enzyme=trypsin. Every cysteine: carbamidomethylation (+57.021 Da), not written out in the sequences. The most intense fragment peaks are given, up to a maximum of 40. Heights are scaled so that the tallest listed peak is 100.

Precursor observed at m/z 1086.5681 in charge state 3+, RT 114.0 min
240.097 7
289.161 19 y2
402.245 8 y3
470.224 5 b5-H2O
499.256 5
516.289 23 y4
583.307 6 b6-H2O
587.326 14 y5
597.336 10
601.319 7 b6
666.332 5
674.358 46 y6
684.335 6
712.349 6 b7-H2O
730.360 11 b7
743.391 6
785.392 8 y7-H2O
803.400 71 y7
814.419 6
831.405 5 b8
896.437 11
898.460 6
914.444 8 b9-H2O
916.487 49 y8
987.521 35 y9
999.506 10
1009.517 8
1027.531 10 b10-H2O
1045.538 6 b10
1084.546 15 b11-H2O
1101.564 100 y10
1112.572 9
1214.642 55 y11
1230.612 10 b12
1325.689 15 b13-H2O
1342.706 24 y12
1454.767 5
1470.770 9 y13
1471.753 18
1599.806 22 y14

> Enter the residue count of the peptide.
The peptide has 30 residues.

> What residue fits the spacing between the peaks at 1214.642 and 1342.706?
The two peaks differ by 128.064; this matches glutamine (Q), residue mass 128.059.

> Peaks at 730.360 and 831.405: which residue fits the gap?
With a residue mass of 101.048, threonine (T) matches the gap of 101.045.

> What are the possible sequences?
VAESTLETTLGQITTLEQQINAIESANINR 99%

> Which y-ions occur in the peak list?
y2, y3, y4, y5, y6, y7, y8, y9, y10, y11, y12, y13 and y14.

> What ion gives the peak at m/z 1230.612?
The peak at m/z 1230.612 belongs to b12, i.e. the first 12 residues (VAESTLETTLGQ), charge 1+.

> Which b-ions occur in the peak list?
b6, b7, b8, b10 and b12.

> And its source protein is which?
Vacuolar-sorting protein SNF7 (SMACR_03977, A0A8S9A368), residues 73 to 102.